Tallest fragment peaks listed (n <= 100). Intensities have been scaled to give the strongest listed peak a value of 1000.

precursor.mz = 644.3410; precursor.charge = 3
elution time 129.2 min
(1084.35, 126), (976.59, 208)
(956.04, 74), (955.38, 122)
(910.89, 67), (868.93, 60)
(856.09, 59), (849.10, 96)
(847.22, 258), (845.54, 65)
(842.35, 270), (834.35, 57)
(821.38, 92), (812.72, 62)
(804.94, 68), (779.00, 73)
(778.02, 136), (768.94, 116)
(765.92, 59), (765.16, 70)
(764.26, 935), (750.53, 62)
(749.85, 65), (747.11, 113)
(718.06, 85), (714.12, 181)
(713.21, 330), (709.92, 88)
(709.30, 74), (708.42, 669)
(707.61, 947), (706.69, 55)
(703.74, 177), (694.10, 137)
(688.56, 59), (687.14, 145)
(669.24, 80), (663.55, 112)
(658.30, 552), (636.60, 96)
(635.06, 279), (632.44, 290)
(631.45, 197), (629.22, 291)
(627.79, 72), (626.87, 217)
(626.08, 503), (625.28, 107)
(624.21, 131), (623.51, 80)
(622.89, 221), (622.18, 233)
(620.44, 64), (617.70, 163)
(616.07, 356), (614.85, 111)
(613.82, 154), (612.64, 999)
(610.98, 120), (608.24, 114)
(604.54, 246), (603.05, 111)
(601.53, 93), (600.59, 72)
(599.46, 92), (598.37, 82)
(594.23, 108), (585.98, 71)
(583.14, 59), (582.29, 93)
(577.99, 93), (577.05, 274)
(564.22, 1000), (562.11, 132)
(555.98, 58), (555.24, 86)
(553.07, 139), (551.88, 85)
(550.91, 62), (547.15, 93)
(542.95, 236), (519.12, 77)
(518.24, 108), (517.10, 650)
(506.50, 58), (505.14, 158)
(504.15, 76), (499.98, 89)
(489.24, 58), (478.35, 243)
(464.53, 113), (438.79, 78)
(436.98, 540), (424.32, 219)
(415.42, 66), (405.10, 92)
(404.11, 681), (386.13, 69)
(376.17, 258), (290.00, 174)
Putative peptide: [TMT6plex]-IQLEEIEC[Carbamidomethyl]AVLNDR
Estimated confidence: 99%
Elemental formula: C79[13C]4H140N21[15N]O28S
Calculated mass: 1930.0033 Da
Taxon: Homo sapiens
Precursor neutral mass: 1930.001 Da
Residues whose order the peaks leave open: I1-E4, D13-R14
Marked peaks: 290.00 (y_2 +DR) | 404.11 (y_3 +N) | 517.10 (y_4 +L) | 616.07 (y_5 +V) | 687.14 (y_6 +A) | 847.22 (y_7 +C[Carbamidomethyl]) | 424.32 (y_7²⁺) | 713.21 (b_4) | 842.35 (b_5 +E) | 955.38 (b_6 +I) | 1084.35 (b_7 +E) | 542.95 (b_7²⁺) | 622.89 (b_8²⁺ +C[Carbamidomethyl]) | 658.30 (b_9²⁺ +A) | 707.61 (b_10²⁺ +V) | 764.26 (b_11²⁺ +L) | 821.38 (b_12²⁺ +N) | 669.24 (y_6-H2O) | 405.10 (y_3+i) | 518.24 (y_4+i) | 714.12 (b_4+i)

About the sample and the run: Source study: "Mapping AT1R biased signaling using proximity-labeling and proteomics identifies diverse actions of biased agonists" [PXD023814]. Organism(s): Homo sapiens. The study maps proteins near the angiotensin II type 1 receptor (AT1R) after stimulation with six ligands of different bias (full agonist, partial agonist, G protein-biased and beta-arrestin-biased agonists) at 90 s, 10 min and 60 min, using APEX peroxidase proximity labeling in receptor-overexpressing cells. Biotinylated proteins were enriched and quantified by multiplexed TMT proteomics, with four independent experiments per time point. Conditions of this sample: material: cells (streptavidin-enriched proximity-labeled proteins); genotype: doxycycline-inducible AT1R-APEX overexpression; extract: biotin-streptavidin enrichment; method: TMT multiplexed labeling, Orbitrap. Proteolysis was carried out with trypsin. MS/MS fragmentation: CID. Low-resolution MS/MS; allow 0.5 m/z on fragment masses.